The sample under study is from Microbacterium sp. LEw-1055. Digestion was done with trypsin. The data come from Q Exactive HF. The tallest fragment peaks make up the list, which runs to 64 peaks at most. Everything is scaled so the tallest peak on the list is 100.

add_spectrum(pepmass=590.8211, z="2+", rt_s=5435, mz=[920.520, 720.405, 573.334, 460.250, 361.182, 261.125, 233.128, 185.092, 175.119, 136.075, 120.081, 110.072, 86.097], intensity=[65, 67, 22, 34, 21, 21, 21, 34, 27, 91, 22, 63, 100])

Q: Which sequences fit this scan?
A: YPSIFLVGER, near certain

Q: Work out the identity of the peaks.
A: imm(L/I) = 86.097, imm(F) = 120.081, imm(Y) = 136.075, y1 = 175.119, internal-PS = 185.092, a2 = 233.128, b2 = 261.125, y3 = 361.182, y4 = 460.250, y5 = 573.334, y6 = 720.405, y8 = 920.520

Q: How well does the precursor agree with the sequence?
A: Taking 590.8217 as the calculated m/z, the error equals -1.0 ppm.

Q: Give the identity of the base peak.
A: mz=86.097; ion=imm(L/I); description=the immonium ion of leucine or isoleucine